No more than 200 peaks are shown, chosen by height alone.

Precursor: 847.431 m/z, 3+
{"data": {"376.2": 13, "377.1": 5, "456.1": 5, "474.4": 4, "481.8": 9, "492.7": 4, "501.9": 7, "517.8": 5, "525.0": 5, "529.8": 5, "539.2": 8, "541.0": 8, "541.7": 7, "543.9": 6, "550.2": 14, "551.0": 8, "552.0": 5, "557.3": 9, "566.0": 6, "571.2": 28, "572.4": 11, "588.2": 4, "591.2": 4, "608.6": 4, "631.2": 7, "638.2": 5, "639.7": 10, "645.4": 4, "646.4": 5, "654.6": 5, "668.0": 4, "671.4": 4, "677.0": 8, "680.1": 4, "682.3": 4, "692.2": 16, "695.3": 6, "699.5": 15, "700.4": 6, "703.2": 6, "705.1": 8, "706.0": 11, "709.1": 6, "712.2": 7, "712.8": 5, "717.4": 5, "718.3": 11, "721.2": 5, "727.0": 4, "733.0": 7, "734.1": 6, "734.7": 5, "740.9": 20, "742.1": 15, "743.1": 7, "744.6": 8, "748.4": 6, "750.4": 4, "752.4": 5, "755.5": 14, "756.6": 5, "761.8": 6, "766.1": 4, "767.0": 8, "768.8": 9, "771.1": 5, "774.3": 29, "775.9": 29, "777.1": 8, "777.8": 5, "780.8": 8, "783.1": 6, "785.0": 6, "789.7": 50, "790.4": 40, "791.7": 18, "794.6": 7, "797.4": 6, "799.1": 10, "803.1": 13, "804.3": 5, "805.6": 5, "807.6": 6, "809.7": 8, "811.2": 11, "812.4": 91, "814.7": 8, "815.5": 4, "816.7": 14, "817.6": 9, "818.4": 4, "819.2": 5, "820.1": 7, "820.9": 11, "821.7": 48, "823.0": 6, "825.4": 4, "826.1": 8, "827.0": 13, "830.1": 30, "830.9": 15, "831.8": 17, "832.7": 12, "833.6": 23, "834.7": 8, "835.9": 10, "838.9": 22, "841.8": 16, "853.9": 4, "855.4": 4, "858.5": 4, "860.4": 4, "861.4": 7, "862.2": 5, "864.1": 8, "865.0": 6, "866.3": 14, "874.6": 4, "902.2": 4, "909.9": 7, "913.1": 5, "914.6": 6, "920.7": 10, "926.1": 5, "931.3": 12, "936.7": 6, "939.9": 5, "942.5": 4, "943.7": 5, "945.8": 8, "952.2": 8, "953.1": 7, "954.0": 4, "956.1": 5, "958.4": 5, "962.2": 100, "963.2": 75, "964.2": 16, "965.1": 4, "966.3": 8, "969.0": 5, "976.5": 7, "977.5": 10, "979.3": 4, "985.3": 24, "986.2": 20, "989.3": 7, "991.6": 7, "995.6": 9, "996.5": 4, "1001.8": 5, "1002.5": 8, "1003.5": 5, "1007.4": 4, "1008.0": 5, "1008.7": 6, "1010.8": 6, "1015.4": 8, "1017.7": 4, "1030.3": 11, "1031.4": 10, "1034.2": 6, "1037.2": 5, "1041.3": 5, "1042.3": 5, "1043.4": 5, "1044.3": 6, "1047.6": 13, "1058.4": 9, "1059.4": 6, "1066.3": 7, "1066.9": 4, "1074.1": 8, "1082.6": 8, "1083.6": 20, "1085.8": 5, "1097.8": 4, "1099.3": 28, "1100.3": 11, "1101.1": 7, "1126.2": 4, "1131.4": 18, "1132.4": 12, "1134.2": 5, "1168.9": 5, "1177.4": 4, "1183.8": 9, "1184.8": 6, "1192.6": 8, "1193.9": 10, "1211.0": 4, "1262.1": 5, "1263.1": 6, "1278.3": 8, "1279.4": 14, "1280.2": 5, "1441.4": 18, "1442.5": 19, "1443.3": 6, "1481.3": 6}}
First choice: (tmt)-LIDW(kyn)GLAEFYHPGQEYNVR
Chance of being right: 75%
Other possibilities: -
Peak identities: y5 680.1; y8 +PGQ 962.2; y9(2+) +H 550.2; y11(2+) +FY 705.1; y16(2+) 985.3; b2 +(tmt)-LI 456.1; b3 +D 571.2; b5 +W(kyn)G 818.4; b7 +LA 1002.5; b8 +E 1131.4; b9(2+) +F 639.7; b11(2+) +YH 789.7; b15(2+) 995.6; b6 or b14(2+) 931.3; y9 or y18(2+) 1099.3; y8+i 963.2; b7+i 1003.5; b8+i 1132.4

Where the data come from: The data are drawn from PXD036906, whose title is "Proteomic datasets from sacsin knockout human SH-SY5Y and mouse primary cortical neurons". Sample from Mus musculus. Cleavage enzyme: trypsin. Frag. method: CID. MS2 resolution: low (0.5 m/z tolerance).